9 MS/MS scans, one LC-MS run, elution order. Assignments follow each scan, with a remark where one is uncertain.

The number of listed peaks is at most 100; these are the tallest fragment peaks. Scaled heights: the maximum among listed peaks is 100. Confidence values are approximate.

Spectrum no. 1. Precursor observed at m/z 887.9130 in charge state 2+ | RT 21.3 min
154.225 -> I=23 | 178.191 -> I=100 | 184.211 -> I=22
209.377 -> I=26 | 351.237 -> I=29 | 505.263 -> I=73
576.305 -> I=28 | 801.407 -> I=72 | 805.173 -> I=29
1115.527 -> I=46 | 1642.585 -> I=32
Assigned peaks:
505.263 y5
576.305 y6
801.407 y8
1115.527 y11
Best hit: EASQ(+0.98)SRGQEPQAPSSSK - 45%; or EASQSRGQ(+0.98)EPQAPSSSK - 35%; or anything else - 20%
Measured neutral mass: 1773.811 Da

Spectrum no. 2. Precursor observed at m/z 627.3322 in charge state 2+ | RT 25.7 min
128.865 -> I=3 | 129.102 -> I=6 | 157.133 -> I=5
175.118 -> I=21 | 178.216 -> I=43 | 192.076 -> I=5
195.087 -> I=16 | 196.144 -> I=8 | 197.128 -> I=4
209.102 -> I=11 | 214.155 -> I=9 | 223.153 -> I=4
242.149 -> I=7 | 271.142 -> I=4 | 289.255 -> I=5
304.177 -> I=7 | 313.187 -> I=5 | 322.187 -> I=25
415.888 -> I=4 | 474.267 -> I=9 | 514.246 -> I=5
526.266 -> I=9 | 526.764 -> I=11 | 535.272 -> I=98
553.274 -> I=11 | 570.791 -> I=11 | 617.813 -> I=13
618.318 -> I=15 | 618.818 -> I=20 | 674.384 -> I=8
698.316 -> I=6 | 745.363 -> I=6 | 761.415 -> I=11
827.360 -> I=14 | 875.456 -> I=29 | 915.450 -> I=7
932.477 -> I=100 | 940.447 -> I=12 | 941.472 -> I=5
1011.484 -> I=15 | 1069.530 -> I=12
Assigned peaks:
157.133 a2
175.118 y1
195.087 int. HG
209.102 int. AH
304.177 b3-H2O
322.187 b3
474.267 y4
526.266 y10-H2O(2+)
526.764 y10-NH3(2+)
535.272 y10(2+)
570.791 y11(2+)
618.818 precursor-NH3(2+)
674.384 y6
761.415 y7
875.456 y8
915.450 y9-NH3
932.477 y9
1069.530 y10
Best hit: IAHGNSSIIADR - 99%
Monoisotopic mass: 1252.6524 Da; Bonds covered: 8 of 11; Protein match: C-1-tetrahydrofolate synthase, cytoplasmic (MTHFD1, P11586); Organism: Homo sapiens; Measured neutral mass: 1252.650 Da; Specificity: one end was not made by the enzyme

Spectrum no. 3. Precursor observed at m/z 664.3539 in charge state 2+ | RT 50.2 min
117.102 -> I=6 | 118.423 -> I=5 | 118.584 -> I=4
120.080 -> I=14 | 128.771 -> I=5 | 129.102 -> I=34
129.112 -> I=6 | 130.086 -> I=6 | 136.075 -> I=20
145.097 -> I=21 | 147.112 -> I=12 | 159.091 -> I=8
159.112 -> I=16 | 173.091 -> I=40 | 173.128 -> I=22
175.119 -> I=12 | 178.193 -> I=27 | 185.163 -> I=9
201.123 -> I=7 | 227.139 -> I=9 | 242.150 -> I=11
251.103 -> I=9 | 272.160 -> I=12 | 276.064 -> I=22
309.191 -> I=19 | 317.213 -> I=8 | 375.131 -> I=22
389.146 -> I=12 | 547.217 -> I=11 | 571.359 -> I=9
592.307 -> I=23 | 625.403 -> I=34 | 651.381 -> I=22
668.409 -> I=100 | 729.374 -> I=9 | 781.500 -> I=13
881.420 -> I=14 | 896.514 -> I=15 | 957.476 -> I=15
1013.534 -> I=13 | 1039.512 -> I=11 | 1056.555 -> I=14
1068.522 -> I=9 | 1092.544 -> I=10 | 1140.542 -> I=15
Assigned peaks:
129.102 y1-H2O
130.086 y1-NH3
145.097 a2
147.112 y1
173.091 b2
272.160 b3
276.064 int. C(+57.02)D
317.213 y3
375.131 int. VC(+57.02)D
389.146 int. C(+57.02)DI
547.217 b5
571.359 y5
651.381 y6-NH3
668.409 y6
781.500 y7
896.514 y8
1039.512 y9-NH3
1056.555 y9
1068.522 b10
Best hit: TAVC(+57.02)DIPPR(+0.98)GLK - 90%
Monoisotopic mass: 1326.6966 Da; Bonds covered: 9 of 11; Measured neutral mass: 1326.693 Da

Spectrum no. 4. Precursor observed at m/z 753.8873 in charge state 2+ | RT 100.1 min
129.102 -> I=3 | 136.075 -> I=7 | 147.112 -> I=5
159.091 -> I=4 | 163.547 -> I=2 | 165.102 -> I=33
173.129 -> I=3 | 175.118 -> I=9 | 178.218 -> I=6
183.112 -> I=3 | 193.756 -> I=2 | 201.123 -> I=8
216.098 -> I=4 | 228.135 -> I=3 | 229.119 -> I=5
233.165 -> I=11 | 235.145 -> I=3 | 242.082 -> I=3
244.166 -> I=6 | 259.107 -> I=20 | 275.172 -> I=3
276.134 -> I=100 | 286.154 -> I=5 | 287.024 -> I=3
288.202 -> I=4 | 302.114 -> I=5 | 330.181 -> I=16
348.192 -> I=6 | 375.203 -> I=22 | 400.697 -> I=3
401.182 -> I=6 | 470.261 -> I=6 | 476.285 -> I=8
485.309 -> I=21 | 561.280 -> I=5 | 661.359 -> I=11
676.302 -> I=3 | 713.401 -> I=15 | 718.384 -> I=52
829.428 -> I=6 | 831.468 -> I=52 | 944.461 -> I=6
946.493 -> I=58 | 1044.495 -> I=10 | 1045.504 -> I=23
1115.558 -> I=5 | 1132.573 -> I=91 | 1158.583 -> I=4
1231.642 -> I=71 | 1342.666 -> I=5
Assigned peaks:
159.091 imm W
173.129 int. SI-CO
175.118 y1
183.112 int. SI-H2O
201.123 int. SI
228.135 int. QV
229.119 int. DL
259.107 b2-NH3
276.134 b2
286.154 int. VW
288.202 y2
302.114 int. WD
375.203 b3
401.182 int. VWD
476.285 y4
561.280 b4
661.359 y6
676.302 b5
718.384 y7
831.468 y8
946.493 y9
1132.573 y10
1231.642 y11
1342.666 y12-NH3
Best hit: FQVWDLGGQTSIR - 99%
Monoisotopic mass: 1505.7627 Da; Bonds covered: 9 of 12; Protein match: ADP-ribosylation factor-like protein 1 (ARL1, P40616); Organism: Homo sapiens; Measured neutral mass: 1505.760 Da

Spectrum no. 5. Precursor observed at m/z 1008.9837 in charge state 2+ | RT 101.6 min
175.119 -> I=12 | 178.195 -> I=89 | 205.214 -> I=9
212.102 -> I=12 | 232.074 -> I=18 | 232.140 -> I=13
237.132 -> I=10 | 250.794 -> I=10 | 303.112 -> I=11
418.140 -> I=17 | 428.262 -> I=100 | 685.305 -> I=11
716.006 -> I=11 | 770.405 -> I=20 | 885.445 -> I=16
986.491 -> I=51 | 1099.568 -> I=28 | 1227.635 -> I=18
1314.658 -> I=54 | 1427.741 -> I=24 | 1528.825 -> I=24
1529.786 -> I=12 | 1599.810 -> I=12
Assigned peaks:
175.119 y1
232.074 b2
232.140 y2
303.112 b3
418.140 b4
428.262 y4
685.305 b7-H2O
770.405 y7
885.445 y8
986.491 y9
1099.568 y10
1227.635 y11
1314.658 y12
1427.741 y13
1599.810 y15
Best hit: AC(+57.02)ADATLSQITN(+0.98)NIDPVGR - 90%; or AC(+57.02)ADATLSQITNN(+0.98)IDPVGR - 10%
The fragments leave the site open.
Monoisotopic mass: 2015.9582 Da; Bonds covered: 13 of 18; Protein match: Guanine nucleotide-binding protein G(I)/G(S)/G(T) subunit beta-1 (GNB1, P62873); Organism: Homo sapiens; Measured neutral mass: 2015.953 Da

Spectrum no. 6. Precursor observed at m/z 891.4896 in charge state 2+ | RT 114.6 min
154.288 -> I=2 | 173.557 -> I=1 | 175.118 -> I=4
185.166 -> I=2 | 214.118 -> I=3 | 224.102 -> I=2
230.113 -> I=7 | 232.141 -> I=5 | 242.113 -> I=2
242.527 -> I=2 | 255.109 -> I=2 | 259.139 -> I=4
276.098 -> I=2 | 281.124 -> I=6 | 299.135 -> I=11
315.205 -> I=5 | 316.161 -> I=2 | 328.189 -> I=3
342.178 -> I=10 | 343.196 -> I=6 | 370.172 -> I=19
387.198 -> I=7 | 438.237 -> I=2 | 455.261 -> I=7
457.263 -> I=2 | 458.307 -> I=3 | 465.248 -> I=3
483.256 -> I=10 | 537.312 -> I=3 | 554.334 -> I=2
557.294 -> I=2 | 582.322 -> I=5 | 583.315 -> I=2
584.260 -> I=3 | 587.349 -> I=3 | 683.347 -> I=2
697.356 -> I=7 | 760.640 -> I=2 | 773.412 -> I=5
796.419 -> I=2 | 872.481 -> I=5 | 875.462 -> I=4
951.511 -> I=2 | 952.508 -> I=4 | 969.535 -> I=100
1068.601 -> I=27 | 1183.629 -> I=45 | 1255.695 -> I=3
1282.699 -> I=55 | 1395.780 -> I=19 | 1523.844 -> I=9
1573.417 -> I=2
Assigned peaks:
175.118 y1
230.113 int. TGA
232.141 y2
242.113 b2-NH3
259.139 b2
299.135 b3-NH3
316.161 b3
343.196 int. TGAI
370.172 b4-NH3
387.198 b4
458.307 y4
483.256 b5-NH3
582.322 b6-NH3
583.315 y11-H2O(2+)
587.349 y5
697.356 b7-NH3
773.412 y7
796.419 b8-NH3
872.481 y8
952.508 y9-NH3
969.535 y9
1068.601 y10
1183.629 y11
1282.699 y12
1395.780 y13
1523.844 y15
Best hit: R(+0.98)TGAIVDVPVGEELLGR - 90%
Monoisotopic mass: 1780.9683 Da; Bonds covered: 13 of 16; Protein match: ATP synthase F(1) complex subunit alpha, mitochondrial (ATP5F1A, P25705); Organism: Homo sapiens; Measured neutral mass: 1780.965 Da

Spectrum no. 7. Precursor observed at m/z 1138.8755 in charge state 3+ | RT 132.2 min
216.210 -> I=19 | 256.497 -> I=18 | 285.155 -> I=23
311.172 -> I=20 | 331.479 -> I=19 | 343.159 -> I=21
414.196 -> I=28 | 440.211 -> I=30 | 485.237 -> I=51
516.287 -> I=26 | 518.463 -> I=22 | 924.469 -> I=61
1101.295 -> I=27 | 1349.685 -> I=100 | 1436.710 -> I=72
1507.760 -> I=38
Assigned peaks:
285.155 int. ANV
311.172 int. AAAP
343.159 b4
414.196 b5
485.237 b6
516.287 y5
924.469 y8
1349.685 y12
1436.710 y13
1507.760 y14
Best hit: AEAAAAPAAASGPNQM(+15.99)SFTFASPTQVFFNGANVR - 55%; or anything else - 45%
Measured neutral mass: 3413.605 Da

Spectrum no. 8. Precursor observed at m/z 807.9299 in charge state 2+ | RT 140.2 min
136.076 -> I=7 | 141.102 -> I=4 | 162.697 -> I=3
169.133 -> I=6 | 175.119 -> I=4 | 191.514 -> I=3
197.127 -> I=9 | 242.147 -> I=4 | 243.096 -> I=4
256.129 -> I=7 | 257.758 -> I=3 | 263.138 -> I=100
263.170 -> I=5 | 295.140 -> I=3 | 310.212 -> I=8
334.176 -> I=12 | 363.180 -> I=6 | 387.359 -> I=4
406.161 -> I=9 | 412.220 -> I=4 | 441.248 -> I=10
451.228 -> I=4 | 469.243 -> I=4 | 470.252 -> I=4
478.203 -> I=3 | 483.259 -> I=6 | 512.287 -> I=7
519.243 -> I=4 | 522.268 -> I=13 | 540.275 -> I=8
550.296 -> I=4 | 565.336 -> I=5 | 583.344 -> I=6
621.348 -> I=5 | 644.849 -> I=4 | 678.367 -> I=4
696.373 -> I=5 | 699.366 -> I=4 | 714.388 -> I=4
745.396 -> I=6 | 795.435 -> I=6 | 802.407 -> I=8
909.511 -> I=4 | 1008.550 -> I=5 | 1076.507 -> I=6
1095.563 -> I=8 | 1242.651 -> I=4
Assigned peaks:
169.133 int. PV-CO
197.127 int. PV
256.129 b3-H2O
263.138 y2
310.212 int. PVI
334.176 y3
412.220 int. PGTGV
483.259 int. PGTGVA
565.336 b6-H2O
583.344 b6
696.373 b7-H2O
714.388 b7
795.435 b8-H2O
802.407 y9
Best hit: ATTPVIMVGPGTGVAPF - 90%
Monoisotopic mass: 1613.8487 Da; Bonds covered: 5 of 16; Protein match: NADPH--cytochrome P450 reductase (POR, P16435); Organism: Homo sapiens; Measured neutral mass: 1613.845 Da; Specificity: one end was not made by the enzyme

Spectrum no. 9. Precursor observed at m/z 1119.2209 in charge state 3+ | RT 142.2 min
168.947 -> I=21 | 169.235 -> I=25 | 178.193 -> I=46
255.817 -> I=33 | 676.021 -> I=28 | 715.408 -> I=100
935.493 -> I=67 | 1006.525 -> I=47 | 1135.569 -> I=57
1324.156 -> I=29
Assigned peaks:
715.408 y7
935.493 y9
1006.525 y10
1135.569 y11
Best hit: LQ(+0.98)YPELFDSLSPEAVRC(+57.02)TIEAGYPGVLSSR - 50%; or LQYPELFDSLSPEAVRC(+57.02)TIEAGYPGVLSSR picked at isotope +1 - 10%; or anything else - 40%
Either deamidation, or the instrument picked a heavier isotope.
Measured neutral mass: 3354.641 Da

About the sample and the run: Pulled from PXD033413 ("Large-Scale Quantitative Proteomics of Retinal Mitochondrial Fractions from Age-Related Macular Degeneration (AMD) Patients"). In terms of species, the sample is from Homo sapiens. Sample details: material: retinal pigment epithelium, organelle-enriched fraction; clinical group: no AMD (Minnesota Grading System stage 1). Cleavage enzyme: trypsin. The mass spectrometer was Orbitrap Fusion Lumos.